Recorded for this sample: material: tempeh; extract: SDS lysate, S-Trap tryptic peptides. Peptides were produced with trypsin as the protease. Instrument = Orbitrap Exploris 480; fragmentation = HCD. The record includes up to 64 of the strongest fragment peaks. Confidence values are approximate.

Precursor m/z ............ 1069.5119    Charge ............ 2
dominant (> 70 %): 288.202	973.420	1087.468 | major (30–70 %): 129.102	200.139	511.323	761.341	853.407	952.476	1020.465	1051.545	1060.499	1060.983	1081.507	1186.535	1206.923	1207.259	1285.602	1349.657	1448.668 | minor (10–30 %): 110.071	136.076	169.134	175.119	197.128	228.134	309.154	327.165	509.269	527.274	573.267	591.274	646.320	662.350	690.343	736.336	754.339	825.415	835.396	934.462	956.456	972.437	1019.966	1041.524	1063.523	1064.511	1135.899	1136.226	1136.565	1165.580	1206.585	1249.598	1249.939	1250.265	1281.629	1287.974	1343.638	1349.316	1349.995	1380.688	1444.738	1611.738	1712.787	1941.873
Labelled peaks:
ion	m/z
y1+ +R	175.12
y2+ +L	288.20
y6+	761.34
y8+ +PD	973.42
y9+ +N	1087.47
y10+ +V	1186.54
y11+ +V	1285.60
y12+ +Y	1448.67
y13+ +Y	1611.74
y14+ +T	1712.79
y17+ +AGT	1941.87
y18++ +P	1019.97
b2+ +VP	197.13
b6+	527.27
b7+ +Y	690.34
b8+ +Y	853.41
b9+ +V	952.48
b10+ +V	1051.55
b11+ +N	1165.58
b6-H2O+	509.27
b8-H2O+	835.40
b9-H2O+	934.46
a2+	169.13
a7+	662.35
a8+	825.42
p-H2O++	1060.50
p-NH3++	1060.98
internal PAGT	327.17
internal PAGTTY	591.27
imm Y	136.08
y18++ isotope	1020.47
Proposed sequence: VPAGTTYYVVNPDNDEN(deam)LR (prob. 50%); alternatively VPAGTTYYVVNPDN(deam)DENLR (prob. 50%)
Positional isomers that this scan does not fully resolve.
Measured neutral mass: 2137.009 Da